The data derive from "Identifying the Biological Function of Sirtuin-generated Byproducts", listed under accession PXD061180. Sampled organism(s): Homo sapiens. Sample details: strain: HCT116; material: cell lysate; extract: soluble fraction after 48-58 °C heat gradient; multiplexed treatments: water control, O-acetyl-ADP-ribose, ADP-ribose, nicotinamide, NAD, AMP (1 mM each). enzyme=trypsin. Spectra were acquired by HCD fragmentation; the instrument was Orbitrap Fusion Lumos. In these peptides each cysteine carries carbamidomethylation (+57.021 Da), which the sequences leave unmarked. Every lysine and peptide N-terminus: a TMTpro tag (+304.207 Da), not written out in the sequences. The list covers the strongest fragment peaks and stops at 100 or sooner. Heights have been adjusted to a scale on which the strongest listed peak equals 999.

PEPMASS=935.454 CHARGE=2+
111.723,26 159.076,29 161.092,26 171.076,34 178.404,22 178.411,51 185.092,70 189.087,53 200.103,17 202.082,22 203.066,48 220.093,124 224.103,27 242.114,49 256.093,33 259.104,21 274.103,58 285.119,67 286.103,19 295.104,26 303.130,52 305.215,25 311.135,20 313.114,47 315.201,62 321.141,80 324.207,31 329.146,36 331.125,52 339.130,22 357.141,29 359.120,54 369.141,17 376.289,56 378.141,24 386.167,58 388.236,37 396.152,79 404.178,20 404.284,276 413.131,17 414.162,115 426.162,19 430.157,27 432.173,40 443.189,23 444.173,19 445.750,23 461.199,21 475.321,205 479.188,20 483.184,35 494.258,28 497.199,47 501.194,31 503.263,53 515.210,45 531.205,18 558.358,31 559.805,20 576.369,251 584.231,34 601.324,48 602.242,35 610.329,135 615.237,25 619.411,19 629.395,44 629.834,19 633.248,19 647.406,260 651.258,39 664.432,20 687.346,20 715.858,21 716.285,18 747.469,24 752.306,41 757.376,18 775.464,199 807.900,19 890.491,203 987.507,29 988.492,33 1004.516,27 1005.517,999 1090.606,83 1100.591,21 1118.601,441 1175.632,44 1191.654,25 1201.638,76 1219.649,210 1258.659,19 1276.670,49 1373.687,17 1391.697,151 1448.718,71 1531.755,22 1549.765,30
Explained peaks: 220.09 y2, 321.14 y3, 651.26 y7, 752.31 y8, 404.28 b1, 475.32 b2, 576.37 b3, 647.41 b4, 775.46 b5, 890.49 b6, 1005.52 b7, 1118.60 b8, 1219.65 b9, 1276.67 b10, 1391.70 b11, 1448.72 b12, 1549.77 b13, 202.08 y2-H2O, 203.07 y2-NH3, 303.13 y3-H2O, 404.18 y4-H2O, 461.20 y5-H2O, 633.25 y7-H2O, 558.36 b3-H2O, 629.40 b4-H2O, 987.51 b7-H2O, 988.49 b7-NH3, 1100.59 b8-H2O, 1201.64 b9-H2O, 1258.66 b10-H2O, 1373.69 b11-H2O, 1531.76 b13-H2O, 376.29 a1, 619.41 a4, 747.47 a5, 1090.61 a8, 1191.65 a9, 159.08 int(TG), 161.09 int(TS-CO), 171.08 int(TS-H2O), 189.09 int(TS), 200.10 int(AQ), 256.09 int(TGD-H2O), 274.10 int(TGD), 331.13 int(TGDG), 359.12 int(QDD), 430.16 int(AQDD), 305.22 cleaved tag
Putative peptide: VATAQDDITGDGTTSN (confidence 99%)
Mods: only the fixed ones
Monoisotopic mass: 1868.8924 Da
Explained intensity: 72%
Backbone bonds with an ion: 14 of 15
Specificity: one end was not made by the enzyme